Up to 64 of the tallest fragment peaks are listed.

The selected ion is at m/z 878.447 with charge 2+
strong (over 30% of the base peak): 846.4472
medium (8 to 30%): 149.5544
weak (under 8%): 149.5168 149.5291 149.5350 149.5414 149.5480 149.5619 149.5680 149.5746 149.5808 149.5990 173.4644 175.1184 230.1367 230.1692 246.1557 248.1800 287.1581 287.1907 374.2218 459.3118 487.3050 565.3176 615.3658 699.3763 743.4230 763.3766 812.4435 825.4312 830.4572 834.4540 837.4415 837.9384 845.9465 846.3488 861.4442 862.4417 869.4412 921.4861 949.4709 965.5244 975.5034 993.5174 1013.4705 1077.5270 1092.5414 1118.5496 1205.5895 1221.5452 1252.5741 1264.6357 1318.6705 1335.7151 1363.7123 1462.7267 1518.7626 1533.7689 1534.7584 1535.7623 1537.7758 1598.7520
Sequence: [TMT6plex]-GSLQQSYPSSVM[Oxidation]AR
Assignment confidence: 0.99
Formula: C71[13C]4H123N20[15N]O25S; Share of listed intensity explained: 64%; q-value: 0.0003; Residues whose order the peaks leave open: P8-S10
Peak assignments: 175.1184 y1+, 230.1692 whole tag, 246.1557 y2+, 287.1907 b1+, 374.2218 b2+, 459.3118 a3+, 487.3050 b3+, 615.3658 b4+, 699.3763 y7-CH4SO+, 743.4230 b5+, 763.3766 y7+, 812.4435 b6-H2O+, 830.4572 b6+, 846.4472 precursor-CH4SO++, 862.4417 y8-CH4SO+, 869.4412 precursor-H2O++, 949.4709 y9-CH4SO+, 965.5244 a7+, 975.5034 b7-H2O+, 993.5174 b7+, 1013.4705 y9+, 1077.5270 y10-CH4SO+, 1205.5895 y11-CH4SO+, 1264.6357 b10+, 1318.6705 y12-CH4SO+, 1335.7151 a11+, 1363.7123 b11+

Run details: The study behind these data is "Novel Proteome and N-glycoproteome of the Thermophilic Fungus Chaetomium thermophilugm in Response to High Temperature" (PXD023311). The sample originates from Thermochaetoides thermophila. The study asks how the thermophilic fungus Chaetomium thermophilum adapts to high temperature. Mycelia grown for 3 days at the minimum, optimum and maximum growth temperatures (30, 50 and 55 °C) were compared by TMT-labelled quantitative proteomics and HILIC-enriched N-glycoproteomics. Sample details: strain: CGMCC 3.17990; material: mycelium; medium: CCM medium; time: 3 days growth; temperature: 30, 50 and 55 °C mixed in one TMT set; fraction: 1. Proteolysis was carried out with trypsin. Instrument: Q Exactive Plus, HCD.